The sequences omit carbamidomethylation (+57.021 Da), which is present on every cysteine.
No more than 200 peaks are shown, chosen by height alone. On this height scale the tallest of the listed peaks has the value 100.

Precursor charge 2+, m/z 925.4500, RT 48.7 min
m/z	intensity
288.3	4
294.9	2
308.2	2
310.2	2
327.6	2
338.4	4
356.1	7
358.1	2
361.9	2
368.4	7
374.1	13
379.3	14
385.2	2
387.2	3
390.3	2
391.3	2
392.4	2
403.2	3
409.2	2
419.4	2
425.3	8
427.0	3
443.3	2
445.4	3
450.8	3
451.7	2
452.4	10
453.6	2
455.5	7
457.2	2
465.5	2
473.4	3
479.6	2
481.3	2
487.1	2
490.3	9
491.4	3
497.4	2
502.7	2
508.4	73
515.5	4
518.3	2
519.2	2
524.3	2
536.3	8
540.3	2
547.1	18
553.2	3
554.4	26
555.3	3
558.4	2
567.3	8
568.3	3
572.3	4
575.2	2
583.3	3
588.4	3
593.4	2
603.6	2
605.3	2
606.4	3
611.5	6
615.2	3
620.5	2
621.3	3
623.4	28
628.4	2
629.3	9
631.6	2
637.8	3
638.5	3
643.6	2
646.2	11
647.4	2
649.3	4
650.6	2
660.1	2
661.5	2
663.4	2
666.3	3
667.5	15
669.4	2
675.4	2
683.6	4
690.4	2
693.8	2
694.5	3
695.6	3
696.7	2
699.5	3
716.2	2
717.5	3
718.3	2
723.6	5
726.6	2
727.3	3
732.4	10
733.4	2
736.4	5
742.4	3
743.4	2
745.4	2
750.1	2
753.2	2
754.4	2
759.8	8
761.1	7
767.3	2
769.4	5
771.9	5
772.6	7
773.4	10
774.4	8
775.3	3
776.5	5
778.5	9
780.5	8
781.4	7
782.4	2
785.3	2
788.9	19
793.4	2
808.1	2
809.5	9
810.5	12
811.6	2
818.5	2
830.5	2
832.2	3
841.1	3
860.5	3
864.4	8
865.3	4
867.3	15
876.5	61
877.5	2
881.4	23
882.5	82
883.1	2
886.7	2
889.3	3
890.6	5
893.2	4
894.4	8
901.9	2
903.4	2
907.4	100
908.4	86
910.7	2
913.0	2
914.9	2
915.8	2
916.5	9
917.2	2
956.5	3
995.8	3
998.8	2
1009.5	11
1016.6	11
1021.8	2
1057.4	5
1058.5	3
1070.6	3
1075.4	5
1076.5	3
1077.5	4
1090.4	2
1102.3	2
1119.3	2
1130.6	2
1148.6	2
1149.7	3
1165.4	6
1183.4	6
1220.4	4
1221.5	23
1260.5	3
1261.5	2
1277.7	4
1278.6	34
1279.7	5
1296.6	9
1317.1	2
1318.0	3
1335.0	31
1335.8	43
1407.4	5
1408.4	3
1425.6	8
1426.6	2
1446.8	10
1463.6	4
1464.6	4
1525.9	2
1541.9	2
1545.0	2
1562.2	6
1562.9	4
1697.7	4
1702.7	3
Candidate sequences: {"SGELQGGPDDNLIEGGGTK[Label:13C(6)]": "very high, 99%"}
Calculated mass: 1848.8797 Da; Error: +3.1 ppm; Intensity explained: 20%; Backbone bonds with an ion: 12 of 18; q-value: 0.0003; Taxon: Mus musculus; Observed mass: 1848.885 Da
Interpreted peaks:
387.2 → b4
425.3 → y5
554.4 → y6 or b6-H2O
572.3 → b6
629.3 → b7
667.5 → y7
732.4 → y15 2+
780.5 → y8
788.9 → y16 2+
894.4 → y9
916.5 → precursor-H2O 2+
956.5 → b10
1009.5 → y10
1070.6 → b11
1183.4 → b12
1221.5 → y12
1278.6 → y13
1296.6 → b13
1335.8 → y14
1425.6 → b14
1426.6 → b14 iso1
1446.8 → y15-NH3
1464.6 → b15-H2O
1697.7 → b18

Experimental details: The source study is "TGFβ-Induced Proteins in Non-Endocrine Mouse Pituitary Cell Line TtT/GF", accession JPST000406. Organism: Mus musculus. The sample: strain: TtT/GF; material: cultured cells; silac mix: vehicle (light) and SB431542 TGFβ receptor I inhibitor (heavy); fraction: fraction 1. The protein sample was treated with trypsin for digestion. The measurements were made on LTQ Orbitrap. MS2 resolution: low (0.5 m/z tolerance).